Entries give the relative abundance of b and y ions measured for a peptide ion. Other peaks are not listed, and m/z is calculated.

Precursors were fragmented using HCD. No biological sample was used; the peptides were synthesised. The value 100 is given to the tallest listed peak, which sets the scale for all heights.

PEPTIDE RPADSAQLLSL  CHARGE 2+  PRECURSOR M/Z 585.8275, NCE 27
132.102 12 [y1+]
219.134 94 [y2+]
299.651 3 [b6++]
332.218 11 [y3+]
363.680 45 [b7++]
420.222 100 [b8++]
440.225 4 [b4+]
445.302 2 [y4+]
476.764 46 [b9++]
520.280 44 [b10++]
527.257 2 [b5+]
598.294 9 [b6+]
726.353 71 [b7+]
839.437 93 [b8+]
952.521 59 [b9+]
1039.553 5 [b10+]

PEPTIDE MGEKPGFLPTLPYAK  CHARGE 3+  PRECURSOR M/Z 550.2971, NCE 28
147.113 3 [y1+]
189.069 4 [b2+]
218.150 4 [y2+]
318.112 3 [b3+]
374.178 10 [b7++]
381.213 1 [y3+]
395.229 100 [y7++]
430.720 10 [b8++]
446.207 2 [b4+]
451.771 4 [y8++]
478.266 33 [y4+]
529.771 1 [b10++]
591.350 9 [y5+]
600.281 1 [b6+]
602.342 2 [y11++]
666.390 3 [y12++]
692.398 15 [y6+]
730.911 1 [y13++]
747.349 46 [b7+]
759.422 20 [y14++]
789.451 69 [y7+]
860.433 24 [b8+]
902.535 1 [y8+]
1203.677 4 [y11+]

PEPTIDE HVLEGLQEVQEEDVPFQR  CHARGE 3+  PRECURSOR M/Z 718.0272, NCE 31
175.119 11 [y1+]
237.135 9 [b2+]
274.153 12 [y4++]
303.178 5 [y2+]
325.187 6 [b6++]
350.219 3 [b3+]
389.216 8 [b7++]
450.246 7 [y3+]
453.738 17 [b8++]
479.261 8 [b4+]
503.272 2 [b9++]
536.283 17 [b5+]
547.299 100 [y4+]
631.822 4 [b11++]
646.367 38 [y5+]
649.367 34 [b6+]
761.394 23 [y6+]
777.425 25 [b7+]
890.437 26 [y7+]
906.468 52 [b8+]
1005.536 24 [b9+]
1019.479 29 [y8+]
1133.595 8 [b10+]
1147.538 26 [y9+]
1246.606 3 [y10+]
1262.638 2 [b11+]
1375.649 2 [y11+]
1506.707 7 [b13+]
1605.776 2 [b14+]

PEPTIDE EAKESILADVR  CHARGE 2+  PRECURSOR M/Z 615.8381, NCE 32
175.119 9 [y1+]
274.187 100 [y2+]
329.182 5 [b3+]
389.214 5 [y3+]
458.225 11 [b4+]
460.251 13 [y4+]
515.798 19 [y9++]
545.257 3 [b5+]
551.317 5 [y10++]
573.336 29 [y5+]
658.341 3 [b6+]
686.420 16 [y6+]
773.452 59 [y7+]
902.494 55 [y8+]
957.489 8 [b9+]
1030.589 6 [y9+]

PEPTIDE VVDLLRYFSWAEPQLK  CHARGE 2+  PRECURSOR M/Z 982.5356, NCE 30
147.113 9 [y1+]
199.144 2 [b2+]
260.197 18 [y2+]
314.171 5 [b3+]
388.255 1 [y3+]
427.255 1 [b4+]
485.308 100 [y4+]
614.351 8 [y5+]
685.388 8 [y6+]
696.440 6 [b6+]
825.954 21 [y13++]
859.504 2 [b7+]
871.467 5 [y7+]
883.467 2 [y14++]
909.483 2 [b15++]
958.499 6 [y8+]
1006.572 10 [b8+]
1093.604 8 [b9+]
1268.631 2 [y10+]
1279.683 9 [b10+]
1350.720 16 [b11+]
1479.763 66 [b12+]
1704.874 6 [b14+]
1817.958 1 [b15+]